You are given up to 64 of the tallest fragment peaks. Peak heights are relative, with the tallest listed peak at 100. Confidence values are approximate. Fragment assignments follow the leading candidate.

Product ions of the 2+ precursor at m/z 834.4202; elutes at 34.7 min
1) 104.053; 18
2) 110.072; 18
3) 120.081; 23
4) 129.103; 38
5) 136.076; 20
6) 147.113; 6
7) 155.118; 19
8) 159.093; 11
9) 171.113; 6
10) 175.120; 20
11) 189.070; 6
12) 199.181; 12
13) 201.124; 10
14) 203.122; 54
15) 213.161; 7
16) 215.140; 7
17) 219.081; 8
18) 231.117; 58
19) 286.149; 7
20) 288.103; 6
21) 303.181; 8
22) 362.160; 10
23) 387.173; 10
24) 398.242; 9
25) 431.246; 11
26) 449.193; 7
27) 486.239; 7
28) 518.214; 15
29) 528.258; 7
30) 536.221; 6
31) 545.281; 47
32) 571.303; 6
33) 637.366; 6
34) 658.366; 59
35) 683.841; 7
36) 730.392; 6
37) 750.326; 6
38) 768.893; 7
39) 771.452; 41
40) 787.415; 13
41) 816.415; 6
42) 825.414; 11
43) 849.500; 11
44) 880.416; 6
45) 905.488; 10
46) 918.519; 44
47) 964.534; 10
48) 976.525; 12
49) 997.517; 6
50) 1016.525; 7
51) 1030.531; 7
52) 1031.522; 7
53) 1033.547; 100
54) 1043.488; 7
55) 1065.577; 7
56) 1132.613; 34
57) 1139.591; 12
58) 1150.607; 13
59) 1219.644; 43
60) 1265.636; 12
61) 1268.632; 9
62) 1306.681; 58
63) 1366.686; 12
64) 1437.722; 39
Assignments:
- y1 +R, 175.12
- y2 +Q, 303.18
- y4 +NQ, 545.28
- y5 +I, 658.37
- y6 +I, 771.45
- y7 +F, 918.52
- y8 +D, 1033.55
- y9 +V, 1132.61
- y10 +S, 1219.64
- y11 +S, 1306.68
- y12 +M, 1437.72
- b2 +VM, 231.12
- b3 +M, 362.16
- b4 +S, 449.19
- b5 +S, 536.22
- b7 +VD, 750.33
- y2-NH3, 286.15
- y4-NH3, 528.26
- y8-NH3, 1016.53
- b5-H2O, 518.21
- a2, 203.12
- parent-H2O++, 825.41
- int(MS), 219.08
- imm M, 104.05
- imm F, 120.08
Interpretation: VMMSSVDFIINQQR
Posterior probability: 0.99
Modified residues: none; Calculated monoisotopic mass: 1666.8171 Da; Mass error: +5.2 ppm; Backbone bonds with an ion: 11 of 13; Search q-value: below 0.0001; Organism: Methanococcus maripaludis; Precursor neutral mass: 1666.826 Da; Stretches of unproven order: V1-M2, N11-Q12

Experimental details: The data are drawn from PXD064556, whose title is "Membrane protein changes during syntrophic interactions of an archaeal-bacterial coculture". Species listed for the study: Nitratidesulfovibrio vulgaris str. Hildenborough and Methanococcus maripaludis S2. The sample was digested using trypsin. Instrument and fragmentation method: Orbitrap Exploris 480, HCD.